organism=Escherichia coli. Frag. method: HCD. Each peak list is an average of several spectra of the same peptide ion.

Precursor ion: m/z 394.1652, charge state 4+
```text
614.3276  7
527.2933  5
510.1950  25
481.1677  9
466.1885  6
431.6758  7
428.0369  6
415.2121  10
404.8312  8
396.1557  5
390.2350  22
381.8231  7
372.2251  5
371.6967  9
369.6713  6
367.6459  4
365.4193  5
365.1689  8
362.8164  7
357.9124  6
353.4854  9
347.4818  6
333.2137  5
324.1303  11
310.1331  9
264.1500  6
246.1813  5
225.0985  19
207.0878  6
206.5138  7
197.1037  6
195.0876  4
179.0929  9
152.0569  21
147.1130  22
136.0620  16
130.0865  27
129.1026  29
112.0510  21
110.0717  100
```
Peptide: SHS[+79.9663]TDHSGASHGSVK
Confidence: 0.50
Lower-ranked matches: SHST[+79.9663]DHSGASHGSVK, 0.35; S[+79.9663]HSTDHSGASHGSVK, 0.10
Positional isomers that this scan does not fully resolve.
Source protein: Cytochrome bo(3) ubiquinol oxidase subunit 4 (cyoD, P0ABJ6)
Organism: Escherichia coli
Annotated peaks for the first candidate: Imm-H = 110.0717, y1-H2O = 129.1026, y1-NH3 = 130.0865, b5-H3PO4 = 510.1950, y4 = 390.2350, y1 = 147.1130, b2 = 225.0985, b6-H3PO4++ = 324.1303, y9++ = 415.2121, y8++ = 371.6967, b9-H3PO4++ = 431.6758, y6 = 614.3276, a2 = 197.1037, b2-H2O = 207.0878, precursor-H3PO4++++ = 369.6713, y5++ = 264.1500, y4-H2O = 372.2251, y2 = 246.1813, b8-H3PO4++ = 396.1557, y5 = 527.2933, y3 = 333.2137, int HG = 195.0876, b7-H3PO4++ = 367.6459